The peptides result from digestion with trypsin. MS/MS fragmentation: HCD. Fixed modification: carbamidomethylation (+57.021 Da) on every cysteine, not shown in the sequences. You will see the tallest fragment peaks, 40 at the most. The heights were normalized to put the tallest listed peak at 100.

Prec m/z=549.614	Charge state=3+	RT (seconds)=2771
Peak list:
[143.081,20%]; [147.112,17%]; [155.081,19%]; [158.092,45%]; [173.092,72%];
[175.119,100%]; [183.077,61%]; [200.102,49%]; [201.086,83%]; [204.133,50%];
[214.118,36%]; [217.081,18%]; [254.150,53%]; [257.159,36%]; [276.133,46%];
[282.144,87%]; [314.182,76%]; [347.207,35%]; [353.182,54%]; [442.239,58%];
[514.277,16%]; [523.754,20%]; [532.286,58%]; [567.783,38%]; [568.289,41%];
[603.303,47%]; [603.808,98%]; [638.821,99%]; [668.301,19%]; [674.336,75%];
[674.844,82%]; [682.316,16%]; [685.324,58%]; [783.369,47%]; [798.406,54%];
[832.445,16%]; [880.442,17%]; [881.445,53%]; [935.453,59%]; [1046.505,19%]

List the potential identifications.
EAVAAAAQHIQDTHGK
Conf.: confident

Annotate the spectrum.
internal-AA at 143.081 | y1 at 147.112 | a2 at 173.092 | b2-H2O at 183.077 | internal-AQ at 200.102 | b2 at 201.086 | y2 at 204.133 | internal-AAA at 214.118 | internal-DT at 217.081 | b3-H2O at 282.144 | b4-H2O at 353.182 | y4 at 442.239 | y9-NH3²⁺ at 523.754 | y10²⁺ at 567.783 | y10²⁺ M+1 at 568.289 | b12²⁺ at 603.303 | y12²⁺ at 638.821 | y6-NH3 at 668.301 | y13²⁺ at 674.336 | y13²⁺ M+1 at 674.844 | y6 at 685.324 | y7 at 798.406 | y9-NH3 at 1046.505